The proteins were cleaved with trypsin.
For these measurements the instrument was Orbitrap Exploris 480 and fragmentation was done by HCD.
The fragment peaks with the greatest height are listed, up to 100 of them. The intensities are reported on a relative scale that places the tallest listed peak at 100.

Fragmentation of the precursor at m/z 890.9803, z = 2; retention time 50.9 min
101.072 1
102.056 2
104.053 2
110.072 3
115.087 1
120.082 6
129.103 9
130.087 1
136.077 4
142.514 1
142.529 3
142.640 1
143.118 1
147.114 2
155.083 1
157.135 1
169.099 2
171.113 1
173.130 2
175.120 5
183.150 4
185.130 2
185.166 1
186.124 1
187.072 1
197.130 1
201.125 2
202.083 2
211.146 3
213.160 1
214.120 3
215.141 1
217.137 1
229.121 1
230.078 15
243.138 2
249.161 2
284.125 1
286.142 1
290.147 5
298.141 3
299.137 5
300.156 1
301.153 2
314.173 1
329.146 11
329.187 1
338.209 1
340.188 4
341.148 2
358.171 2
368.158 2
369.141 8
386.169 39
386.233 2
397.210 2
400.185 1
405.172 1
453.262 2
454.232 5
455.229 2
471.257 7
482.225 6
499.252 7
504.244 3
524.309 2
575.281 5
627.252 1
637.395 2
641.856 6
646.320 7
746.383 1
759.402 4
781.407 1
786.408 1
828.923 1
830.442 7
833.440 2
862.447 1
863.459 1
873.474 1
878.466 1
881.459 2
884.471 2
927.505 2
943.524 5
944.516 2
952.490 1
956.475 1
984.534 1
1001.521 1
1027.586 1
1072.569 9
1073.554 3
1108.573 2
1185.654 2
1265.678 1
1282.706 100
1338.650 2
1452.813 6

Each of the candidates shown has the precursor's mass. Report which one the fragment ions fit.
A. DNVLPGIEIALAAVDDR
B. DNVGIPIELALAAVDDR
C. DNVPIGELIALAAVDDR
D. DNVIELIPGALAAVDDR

B, i.e. DNVGIPIELALAAVDDR. Tally of matched b and y ions: 14 for A, 18 for B, 13 for C and 11 for D.

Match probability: 0.99
Peak annotations:
* 102.056 = imm(E)
* 143.118 = internal GI-CO
* 157.135 = internal LA-CO
* 171.113 = internal GI
* 175.120 = y1
* 183.150 = internal IP-CO
* 185.130 = internal LA
* 186.124 = internal NV-CO
* 202.083 = a2
* 211.146 = internal IP
* 214.120 = internal NV
* 230.078 = b2
* 286.142 = internal AVD
* 290.147 = y2
* 301.153 = a3
* 314.173 = internal ELA
* 329.146 = b3
* 340.188 = internal PIE
* 358.171 = a4
* 368.158 = b4-H2O
* 369.141 = b4-NH3
* 386.169 = b4
* 405.172 = y3
* 471.257 = a5
* 482.225 = b5-NH3
* 499.252 = b5
* 504.244 = y4
* 524.309 = internal PIELA
* 575.281 = y5
* 637.395 = internal PIELAL
* 641.856 = y12++
* 646.320 = y6
* 759.402 = y7
* 830.442 = y8
* 943.524 = y9
* 1072.569 = y10
* 1185.654 = y11
* 1265.678 = y12-NH3
* 1282.706 = y12
* 1452.813 = y14